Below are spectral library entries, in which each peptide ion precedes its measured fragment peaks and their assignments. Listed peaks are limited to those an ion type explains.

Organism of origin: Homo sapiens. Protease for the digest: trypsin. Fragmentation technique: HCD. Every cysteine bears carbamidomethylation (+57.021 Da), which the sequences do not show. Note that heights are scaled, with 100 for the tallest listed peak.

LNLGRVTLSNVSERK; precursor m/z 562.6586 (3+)
786.946:100 <y14^2+>; 519.289:86 <y4>; 729.923:72 <y13^2+>; 228.133:64 <b2>; 102.055:47 <Imm-E>;
732.400:47 <y6>; 147.112:44 <y1>; 819.429:42 <y7>; 187.144:38 <internal TL-CO>; 129.103:31 <y1-H2O>;
618.368:29 <y5>; 673.898:26 <y12^2+ iso1>; 673.393:25 <y12^2+>; 215.140:25 <internal TL>; 200.140:23 <a2>;
211.108:22 <b2-NH3>; 770.426:20 <b14^2+>; 130.086:20 <y1-NH3>
Match confidence: 99%

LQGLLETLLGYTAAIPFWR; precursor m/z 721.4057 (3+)
605.320:100 <y4>; 175.119:74 <y1>; 159.091:38 <Imm-W>; 217.134:38 <internal PF-CO>; 789.443:36 <y6>;
344.173:34 <y2-NH3>; 588.292:32 <y4-NH3>; 245.129:28 <internal PF>; 242.151:28 <b2>; 299.171:27 <b3>;
158.093:26 <y1-NH3>; 215.139:25 <internal TL>; 304.129:23 <internal GYT-H2O>; 860.475:23 <y7>; 961.530:21 <y8>;
718.406:19 <y5>; 173.092:18 <internal TA>; 227.176:12 <internal LL>; 361.198:11 <y2>; 199.180:10 <internal LL-CO>;
197.129:10 <internal TL-H2O>; 243.133:10 <internal LE>; 395.230:10 <y6^2+>; 284.197:9 <internal GLL>; 322.139:8 <internal GYT>;
737.424:8 <b7-H2O>; 225.124:8 <b2-NH3>; 171.112:8 <internal GL>; 508.268:7 <y3>; 1181.615:7 <y10>
Match confidence: 99%